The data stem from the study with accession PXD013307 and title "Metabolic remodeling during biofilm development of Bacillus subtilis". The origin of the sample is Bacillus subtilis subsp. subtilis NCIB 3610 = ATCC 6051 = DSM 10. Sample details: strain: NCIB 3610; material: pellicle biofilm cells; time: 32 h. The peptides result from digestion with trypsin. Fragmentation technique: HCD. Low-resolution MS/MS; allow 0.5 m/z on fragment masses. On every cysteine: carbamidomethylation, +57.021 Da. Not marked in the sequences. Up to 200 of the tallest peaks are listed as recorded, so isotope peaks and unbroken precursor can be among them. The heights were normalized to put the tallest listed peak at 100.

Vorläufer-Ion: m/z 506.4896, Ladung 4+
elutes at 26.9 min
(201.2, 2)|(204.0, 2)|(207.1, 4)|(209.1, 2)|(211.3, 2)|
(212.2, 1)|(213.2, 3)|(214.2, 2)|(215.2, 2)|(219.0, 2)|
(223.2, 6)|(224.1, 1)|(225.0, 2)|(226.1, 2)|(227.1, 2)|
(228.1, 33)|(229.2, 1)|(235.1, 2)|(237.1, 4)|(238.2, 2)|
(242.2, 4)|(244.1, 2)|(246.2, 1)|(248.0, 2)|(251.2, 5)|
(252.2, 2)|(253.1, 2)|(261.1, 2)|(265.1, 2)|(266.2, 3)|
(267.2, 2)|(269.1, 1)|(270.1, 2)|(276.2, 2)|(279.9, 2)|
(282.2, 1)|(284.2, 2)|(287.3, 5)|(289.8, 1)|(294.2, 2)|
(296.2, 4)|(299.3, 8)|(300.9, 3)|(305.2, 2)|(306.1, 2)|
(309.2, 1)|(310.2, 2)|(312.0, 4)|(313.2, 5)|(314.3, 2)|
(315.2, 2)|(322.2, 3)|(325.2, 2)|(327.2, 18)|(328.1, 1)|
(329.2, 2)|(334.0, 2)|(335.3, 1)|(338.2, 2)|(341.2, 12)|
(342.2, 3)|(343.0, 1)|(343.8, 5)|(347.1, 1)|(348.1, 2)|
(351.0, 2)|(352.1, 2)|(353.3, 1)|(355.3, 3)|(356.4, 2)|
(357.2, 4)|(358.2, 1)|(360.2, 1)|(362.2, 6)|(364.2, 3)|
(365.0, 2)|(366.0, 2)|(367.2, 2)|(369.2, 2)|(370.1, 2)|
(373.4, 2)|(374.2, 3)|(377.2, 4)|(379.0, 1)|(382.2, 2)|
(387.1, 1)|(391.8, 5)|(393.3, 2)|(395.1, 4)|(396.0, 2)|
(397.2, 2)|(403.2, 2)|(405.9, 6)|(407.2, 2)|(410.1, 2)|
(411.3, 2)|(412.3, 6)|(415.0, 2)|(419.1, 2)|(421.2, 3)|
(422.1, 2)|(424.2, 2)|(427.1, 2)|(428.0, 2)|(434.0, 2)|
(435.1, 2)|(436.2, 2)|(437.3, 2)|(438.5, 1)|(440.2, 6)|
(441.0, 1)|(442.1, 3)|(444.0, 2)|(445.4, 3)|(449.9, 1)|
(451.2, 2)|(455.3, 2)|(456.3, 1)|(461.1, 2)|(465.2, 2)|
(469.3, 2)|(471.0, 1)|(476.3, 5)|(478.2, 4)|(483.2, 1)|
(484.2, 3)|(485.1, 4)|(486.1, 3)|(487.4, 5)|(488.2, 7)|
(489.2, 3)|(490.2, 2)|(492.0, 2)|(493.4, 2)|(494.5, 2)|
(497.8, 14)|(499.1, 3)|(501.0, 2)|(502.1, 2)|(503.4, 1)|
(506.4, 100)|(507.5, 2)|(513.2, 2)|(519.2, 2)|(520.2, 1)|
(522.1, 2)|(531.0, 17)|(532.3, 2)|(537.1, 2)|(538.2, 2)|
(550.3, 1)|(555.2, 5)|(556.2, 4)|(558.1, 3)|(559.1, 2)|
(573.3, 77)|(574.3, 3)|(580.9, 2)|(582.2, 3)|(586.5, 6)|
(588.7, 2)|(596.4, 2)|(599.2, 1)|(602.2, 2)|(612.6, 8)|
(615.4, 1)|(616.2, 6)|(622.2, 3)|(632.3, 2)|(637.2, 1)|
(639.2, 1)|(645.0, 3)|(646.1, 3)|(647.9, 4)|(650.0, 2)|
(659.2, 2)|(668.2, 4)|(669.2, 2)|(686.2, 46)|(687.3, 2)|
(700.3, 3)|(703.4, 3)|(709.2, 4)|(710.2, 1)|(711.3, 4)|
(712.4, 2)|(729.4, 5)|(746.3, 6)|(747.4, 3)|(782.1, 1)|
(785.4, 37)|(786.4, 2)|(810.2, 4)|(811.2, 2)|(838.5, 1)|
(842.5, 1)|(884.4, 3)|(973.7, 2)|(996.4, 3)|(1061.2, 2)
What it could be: {"AFKPSPTAYSYTSHM(+15.99)YR": "99%"}
Mods: oxidation on M15; Molecular formula: C92H131N23O27S; Theoretical neutral mass: 2021.9305 Da; Cleavages seen: 3 of 16; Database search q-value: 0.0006; Protein match: Aminopyrimidine aminohydrolase (tenA, P25052); Residues: 102-118; Protein's organism: Bacillus subtilis; Order taken from the database: A1-T7, S10-R17
Fragment annotation:
mz,ion
531.0,y8++
612.6,y9++
729.4,b7